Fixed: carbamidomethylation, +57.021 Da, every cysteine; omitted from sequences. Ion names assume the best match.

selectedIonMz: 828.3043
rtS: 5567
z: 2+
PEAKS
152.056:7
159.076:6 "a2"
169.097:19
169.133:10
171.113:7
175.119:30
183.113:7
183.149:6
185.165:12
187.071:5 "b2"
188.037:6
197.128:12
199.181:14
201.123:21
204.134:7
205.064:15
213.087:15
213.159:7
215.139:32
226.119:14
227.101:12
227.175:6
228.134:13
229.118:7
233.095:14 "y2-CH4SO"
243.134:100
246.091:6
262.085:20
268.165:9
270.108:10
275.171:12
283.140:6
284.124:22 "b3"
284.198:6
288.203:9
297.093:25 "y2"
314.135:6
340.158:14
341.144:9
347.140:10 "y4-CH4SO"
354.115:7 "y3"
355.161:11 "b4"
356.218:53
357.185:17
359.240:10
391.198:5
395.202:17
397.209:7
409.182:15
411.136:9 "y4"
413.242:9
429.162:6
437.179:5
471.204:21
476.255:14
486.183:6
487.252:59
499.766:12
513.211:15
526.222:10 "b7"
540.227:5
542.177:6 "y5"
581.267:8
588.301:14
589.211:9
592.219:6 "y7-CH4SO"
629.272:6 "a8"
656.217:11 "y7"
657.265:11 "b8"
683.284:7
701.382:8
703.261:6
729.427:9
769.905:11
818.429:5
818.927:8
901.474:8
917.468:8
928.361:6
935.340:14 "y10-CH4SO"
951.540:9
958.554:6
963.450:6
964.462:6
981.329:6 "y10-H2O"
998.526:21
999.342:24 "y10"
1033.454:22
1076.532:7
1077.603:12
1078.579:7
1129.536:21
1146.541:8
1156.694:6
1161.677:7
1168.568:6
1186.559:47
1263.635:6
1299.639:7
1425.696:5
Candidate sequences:
- DAPAGGGMPDMGGMGGM(ox)M (65%)
- DAPAGGGMPDMGGMGGMM(ox) (25%)
Same sequence; the site is what is uncertain.
Neutral mass: 1654.594 Da
Likely co-fragmented peptide: LSEPELKRPAPPVAPGDALADLAR (3+), giving y1 175.119, b2 201.123, y3 359.240, y7 729.427, y9 901.474, y10 998.526

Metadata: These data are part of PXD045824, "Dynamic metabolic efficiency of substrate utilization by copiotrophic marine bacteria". The study covers Alteromonas macleodii and Ruegeria pomeroyi DSS-3. The sample: strain: DSS-3; material: cells; medium: glucose + acetate. Proteolytic enzyme: trypsin. The instrument in this experiment was Orbitrap Fusion.